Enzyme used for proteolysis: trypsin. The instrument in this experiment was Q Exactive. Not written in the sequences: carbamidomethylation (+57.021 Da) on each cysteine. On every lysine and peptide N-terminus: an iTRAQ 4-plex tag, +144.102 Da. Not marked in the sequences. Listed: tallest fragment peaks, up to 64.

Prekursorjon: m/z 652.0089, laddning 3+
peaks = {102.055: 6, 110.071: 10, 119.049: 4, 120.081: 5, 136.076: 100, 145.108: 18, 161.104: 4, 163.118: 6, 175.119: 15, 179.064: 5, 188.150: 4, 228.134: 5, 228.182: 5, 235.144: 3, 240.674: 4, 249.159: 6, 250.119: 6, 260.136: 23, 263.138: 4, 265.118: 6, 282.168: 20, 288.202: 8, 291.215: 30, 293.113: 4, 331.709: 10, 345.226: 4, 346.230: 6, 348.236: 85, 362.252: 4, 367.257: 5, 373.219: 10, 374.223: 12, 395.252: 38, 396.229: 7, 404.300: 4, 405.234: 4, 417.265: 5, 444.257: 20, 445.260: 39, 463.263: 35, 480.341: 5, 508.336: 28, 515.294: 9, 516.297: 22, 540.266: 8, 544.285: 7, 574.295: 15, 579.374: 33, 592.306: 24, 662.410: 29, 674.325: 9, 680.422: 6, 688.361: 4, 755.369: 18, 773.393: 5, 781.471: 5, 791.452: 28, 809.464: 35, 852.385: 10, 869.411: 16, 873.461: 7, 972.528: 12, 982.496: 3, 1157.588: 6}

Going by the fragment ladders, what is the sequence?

The precursor at m/z 652.0089 with charge 3+ has a neutral mass of 1953.005 Da.

From a start of water plus a proton (19.018), the y ions read from the C-terminal end:
y1 291.215: +272.197 = K(+144.10)
y2 348.236: +57.021 = G
y3 463.263: +115.027 = D
y4 592.306: +129.043 = E
y5 755.369: +163.063 = Y
y6 869.411: +114.042 = N
y7 982.496: +113.085 = L/I
Remainder from the last y ion to MH+: 971.52 = unidentified residues

b series, read from the N-terminus, beginning at a proton (1.007):
b1 282.168: +281.161 = H with the terminal +144.10
b2 395.252: +113.084 = L/I
b3 508.336: +113.084 = L/I
b4 579.374: +71.038 = A
b5 680.422: +101.048 = T
b6 809.464: +129.042 = E
b7 972.528: +163.064 = Y

HIIATEYLNYEDGK matches; calculated mass 1953.009 Da. These steps cannot tell L from I.

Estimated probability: 99%
Fragment ions: y1+ at 291.215, y2+ at 348.236, y3+ at 463.263, y4+ at 592.306, y5+ at 755.369, y6+ at 869.411, y7+ at 982.496, b1+ at 282.168, b2+ at 395.252, b3+ at 508.336, b4+ at 579.374, b5+ at 680.422, b6+ at 809.464, b6++ at 405.234, b7+ at 972.528, y4-H2O+ at 574.295, y6-NH3+ at 852.385, b5-H2O+ at 662.410, b5-H2O++ at 331.709, b6-H2O+ at 791.452, b6-H2O++ at 396.229, a2+ at 367.257, a3+ at 480.341, a6+ at 781.471, LN internal at 228.134, EY-CO internal at 265.118, EY internal at 293.113, imm(E) at 102.055, imm(H) at 110.071, imm(Y) at 136.076, tag ion at 145.108